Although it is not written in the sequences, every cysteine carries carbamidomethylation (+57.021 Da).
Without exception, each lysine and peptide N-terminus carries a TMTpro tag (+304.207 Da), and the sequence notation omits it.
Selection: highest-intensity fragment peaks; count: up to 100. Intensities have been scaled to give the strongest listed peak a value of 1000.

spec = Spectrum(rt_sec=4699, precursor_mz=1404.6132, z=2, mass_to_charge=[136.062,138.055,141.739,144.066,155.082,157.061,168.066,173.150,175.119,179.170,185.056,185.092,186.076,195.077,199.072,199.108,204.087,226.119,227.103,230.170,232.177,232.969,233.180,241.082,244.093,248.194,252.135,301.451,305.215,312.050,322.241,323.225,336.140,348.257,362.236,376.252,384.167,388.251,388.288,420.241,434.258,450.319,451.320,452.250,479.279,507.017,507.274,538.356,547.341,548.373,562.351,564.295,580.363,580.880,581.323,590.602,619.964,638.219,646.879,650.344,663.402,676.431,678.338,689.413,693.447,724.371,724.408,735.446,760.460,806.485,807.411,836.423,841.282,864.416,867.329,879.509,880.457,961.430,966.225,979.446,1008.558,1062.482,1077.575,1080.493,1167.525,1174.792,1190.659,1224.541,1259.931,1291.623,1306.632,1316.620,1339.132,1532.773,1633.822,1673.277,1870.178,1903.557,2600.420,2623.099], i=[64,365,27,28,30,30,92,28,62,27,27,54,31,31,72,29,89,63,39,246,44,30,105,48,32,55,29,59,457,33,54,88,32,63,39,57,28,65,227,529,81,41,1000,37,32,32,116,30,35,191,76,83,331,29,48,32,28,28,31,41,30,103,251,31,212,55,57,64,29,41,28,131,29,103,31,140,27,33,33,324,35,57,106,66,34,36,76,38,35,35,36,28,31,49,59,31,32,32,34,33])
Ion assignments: 305.215 tag ion, 420.241 b1, 451.320 y1, 479.279 a2, 507.274 b2, 562.351 y2-H2O, 564.295 b3, 580.363 y2, 650.344 a4, 678.338 b4, 693.447 y3, 836.423 a5, 864.416 b5, 879.509 y5, 961.430 b6-H2O, 979.446 b6, 1008.558 y6, 1062.482 b7-H2O, 1077.575 y7-H3PO4, 1080.493 b7, 1167.525 b8, 1190.659 y8-H3PO4, 1224.541 b9
Shortlist:
  DSGNWDTSGS(+79.97)ELS(+79.97)EGELEK | 95%
PTMs: phosphorylation on S10 and phosphorylation on S13
Elemental formula: C99[13C]14H178N24[15N]4O50P2
Calculated monoisotopic mass: 2807.2073 Da
Precursor mass error: +1.6 ppm
Intensity explained: 50%
Bonds covered: 14 of 18
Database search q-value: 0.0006
From protein: Pre-mRNA-processing factor 40 homolog A (Prpf40a, Q9R1C7)
Residues: 922-940

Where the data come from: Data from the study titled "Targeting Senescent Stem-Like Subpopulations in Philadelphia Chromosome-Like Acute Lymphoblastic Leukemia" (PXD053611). Taxonomy: Mus musculus. Conditions of this sample: run type: fraction series; material: leukemia cells from xenograft; health: CRLF2-rearranged Ph-like B-cell acute lymphoblastic leukemia; treatment: ruxolitinib in vivo; extract: TiO2 phosphopeptide enrichment; mixed channels: ruxolitinib 0, 3, 7, 28, 56 days in two xenograft models; fraction: 6. Enzyme used for proteolysis: trypsin. The instrument was Q Exactive HF, and the fragmentation method was HCD.